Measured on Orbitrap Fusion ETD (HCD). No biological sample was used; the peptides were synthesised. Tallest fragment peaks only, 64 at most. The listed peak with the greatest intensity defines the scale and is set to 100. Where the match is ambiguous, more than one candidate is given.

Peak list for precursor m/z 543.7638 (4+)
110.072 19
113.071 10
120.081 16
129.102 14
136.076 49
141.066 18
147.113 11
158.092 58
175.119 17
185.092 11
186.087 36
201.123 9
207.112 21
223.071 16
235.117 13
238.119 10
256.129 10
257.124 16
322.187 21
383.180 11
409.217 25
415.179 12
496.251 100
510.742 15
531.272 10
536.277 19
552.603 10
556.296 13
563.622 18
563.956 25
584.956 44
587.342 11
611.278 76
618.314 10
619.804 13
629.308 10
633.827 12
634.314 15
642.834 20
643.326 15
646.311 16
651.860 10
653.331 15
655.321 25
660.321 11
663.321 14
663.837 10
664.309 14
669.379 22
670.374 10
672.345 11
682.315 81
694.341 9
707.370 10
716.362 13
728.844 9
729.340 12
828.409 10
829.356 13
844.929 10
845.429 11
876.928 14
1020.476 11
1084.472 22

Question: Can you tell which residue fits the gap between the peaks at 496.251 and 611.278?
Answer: Gap of 115.027 observed, consistent with residue mass 115.027 for aspartate (D).

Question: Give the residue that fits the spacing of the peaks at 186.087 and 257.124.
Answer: The spacing of 71.037 matches alanine (A), whose residue mass is 71.037.

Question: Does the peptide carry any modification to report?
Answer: Yes. Present: oxidation on M14.

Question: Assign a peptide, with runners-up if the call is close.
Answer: NAAYPHLAHLPSAM[Oxidation]ADSSFR, near certain

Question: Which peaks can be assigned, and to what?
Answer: [(175.119, "y1+"), (322.187, "y2+"), (409.217, "y3+"), (496.251, "y4+"), (611.278, "y5+"), (682.315, "y6+"), (829.356, "y7+"), (415.179, "y7++"), (1084.472, "y10+"), (828.409, "y15++"), (552.603, "y15+++"), (876.928, "y16++"), (584.956, "y16+++"), (186.087, "b2+"), (257.124, "b3+"), (672.345, "b13++"), (664.309, "y6-H2O+"), (383.180, "y7-CH4SO++"), (1020.476, "y10-CH4SO+"), (844.929, "y16-CH4SO++"), (536.277, "b10-NH3++"), (663.837, "b13-NH3++"), (158.092, "a2+"), (185.092, "internal-PS"), (235.117, "internal-PH"), (238.119, "internal-PSA-H2O"), (256.129, "internal-PSA"), (556.296, "internal-PHLAH"), (669.379, "internal-PHLAHL"), (110.072, "imm(H)"), (120.081, "imm(F)"), (136.076, "imm(Y)"), (670.374, "internal-PHLAHL 13C"), (845.429, "y16-CH4SO++ 13C")]